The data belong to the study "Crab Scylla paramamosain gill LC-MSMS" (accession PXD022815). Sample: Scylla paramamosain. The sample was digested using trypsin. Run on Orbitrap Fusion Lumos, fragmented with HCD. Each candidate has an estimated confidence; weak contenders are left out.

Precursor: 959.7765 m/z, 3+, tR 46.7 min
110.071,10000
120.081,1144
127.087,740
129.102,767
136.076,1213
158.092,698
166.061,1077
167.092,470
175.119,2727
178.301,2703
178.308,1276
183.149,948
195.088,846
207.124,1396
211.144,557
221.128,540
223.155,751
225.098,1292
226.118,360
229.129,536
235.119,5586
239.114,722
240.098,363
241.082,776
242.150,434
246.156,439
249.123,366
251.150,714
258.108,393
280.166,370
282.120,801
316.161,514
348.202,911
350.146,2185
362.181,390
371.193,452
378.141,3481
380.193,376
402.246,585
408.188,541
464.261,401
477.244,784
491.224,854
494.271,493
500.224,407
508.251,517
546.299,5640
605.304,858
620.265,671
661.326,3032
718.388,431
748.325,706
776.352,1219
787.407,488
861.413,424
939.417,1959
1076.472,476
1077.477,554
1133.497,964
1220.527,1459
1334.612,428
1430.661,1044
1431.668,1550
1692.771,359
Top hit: (fo)-DPHLEQLSHTFNPLSGHYDDGGVSAR 0.85
Mods: formylation on the N-terminus
Backbone bonds with an ion: 16 of 25
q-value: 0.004
Protein: Tyrosinase copper-binding domain-containing protein (O3P69_015363, A0AAW0T582)
Species: Scylla paramamosain
Measured neutral mass: 2876.308 Da
Residues the ladder does not order: D1-P2, S8-N12, P13-L14, G21-S24
Fragment matches: 110.071 -> immonium H, 120.081 -> immonium F, 136.076 -> immonium Y, 158.092 -> y1-NH3, 167.092 -> int. GH-CO, 175.119 -> y1, 183.149 -> int. PL-CO, 195.088 -> int. GH, 207.124 -> int. PH-CO, 211.144 -> int. PL, 221.128 -> int. TF-CO, 223.155 -> int. HL-CO, 225.098 -> int. SH, 229.129 -> y2-NH3, 235.119 -> int. PH, 239.114 -> int. HT, 240.098 -> int. EQ-H2O, 241.082 -> b2, 242.150 -> int. QL, 246.156 -> y2, 249.123 -> int. TF, 251.150 -> int. HL, 258.108 -> int. EQ, 282.120 -> int. SGH, 316.161 -> y3-NH3, 348.202 -> int. PHL, 350.146 -> a3, 362.181 -> int. HLE-H2O, 371.193 -> int. LEQ, 378.141 -> b3, 380.193 -> int. HLE, 477.244 -> int. PHLE, 491.224 -> b4, 500.224 -> int. HTFN, 508.251 -> int. HLEQ, 546.299 -> y6, 605.304 -> int. PHLEQ, 620.265 -> b5, 661.326 -> y7, 718.388 -> int. PHLEQL, 748.325 -> b6, 776.352 -> y8, 861.413 -> b7, 939.417 -> y9, 1076.472 -> y10, 1077.477 -> y10 iso1, 1133.497 -> y11, 1220.527 -> y12, 1430.661 -> y14, 1431.668 -> y14 iso1